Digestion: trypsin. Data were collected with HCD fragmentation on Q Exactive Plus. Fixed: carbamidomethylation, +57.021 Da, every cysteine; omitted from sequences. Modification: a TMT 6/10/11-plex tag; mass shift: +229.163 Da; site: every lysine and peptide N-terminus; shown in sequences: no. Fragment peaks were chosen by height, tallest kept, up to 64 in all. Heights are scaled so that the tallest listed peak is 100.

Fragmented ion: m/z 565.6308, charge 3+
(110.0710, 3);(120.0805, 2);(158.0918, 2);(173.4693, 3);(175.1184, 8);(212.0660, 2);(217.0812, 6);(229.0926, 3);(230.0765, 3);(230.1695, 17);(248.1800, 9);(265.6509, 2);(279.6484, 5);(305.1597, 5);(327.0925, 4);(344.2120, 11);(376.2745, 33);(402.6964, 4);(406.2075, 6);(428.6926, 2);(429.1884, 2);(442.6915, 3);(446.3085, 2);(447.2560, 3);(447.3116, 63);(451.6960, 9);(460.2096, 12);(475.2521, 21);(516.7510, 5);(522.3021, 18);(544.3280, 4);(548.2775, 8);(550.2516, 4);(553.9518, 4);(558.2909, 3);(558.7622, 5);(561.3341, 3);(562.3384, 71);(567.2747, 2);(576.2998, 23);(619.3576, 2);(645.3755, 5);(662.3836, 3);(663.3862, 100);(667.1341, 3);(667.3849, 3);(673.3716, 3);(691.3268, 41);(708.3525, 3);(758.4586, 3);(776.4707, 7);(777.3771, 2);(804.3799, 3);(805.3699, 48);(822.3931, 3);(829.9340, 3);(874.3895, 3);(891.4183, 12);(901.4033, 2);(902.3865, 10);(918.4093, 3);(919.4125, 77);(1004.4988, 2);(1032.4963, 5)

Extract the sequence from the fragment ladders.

The precursor's neutral mass is 1693.871 Da, given m/z 565.6308 and charge 3+.

y series, read from the C-terminus, starting from water plus a proton (19.018):
y1 376.2745: +357.2567 = K(+229.16)
y2 447.3116: +71.0371 = A
y3 562.3384: +115.0268 = D
y4 663.3862: +101.0478 = T
y5 776.4707: +113.0845 = L/I
From the final y ion to the whole peptide (MH+): 918.41 = a gap (residues unknown)

With a proton (1.007) as the starting point, the b ladder from the N-terminus reads:
b1 344.2120: +343.2047 = N with the terminal +229.16
b2 475.2521: +131.0401 = M
b3 576.2998: +101.0477 = T
b4 691.3268: +115.0270 = D
b5 805.3699: +114.0431 = N
b6 919.4125: +114.0426 = N
b7 1032.4963: +113.0838 = L/I

The peptide comes out as NMTDNNLTDAK, calculated mass 1693.871 Da. The masses do not tell L from I, so that choice is not read from the ladders.

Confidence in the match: 0.99
Identified fragments:
663.3862	y_4
919.4125	b_6
562.3384	y_3
447.3116	y_2
805.3699	b_5
691.3268	b_4
376.2745	y_1
576.2998	b_3
475.2521	b_2
230.1695	whole tag
891.4183	a_6
344.2120	b_1
902.3865	b_6-NH3
776.4707	y_5
217.0812	internal TD
645.3755	y_4-H2O
1032.4963	b_7
544.3280	y_3-H2O
447.2560	a_2
558.2909	b_3-H2O
758.4586	y_5-H2O
230.0765	internal DN
229.0926	internal NN
901.4033	b_6-H2O
1004.4988	a_7
777.3771	a_5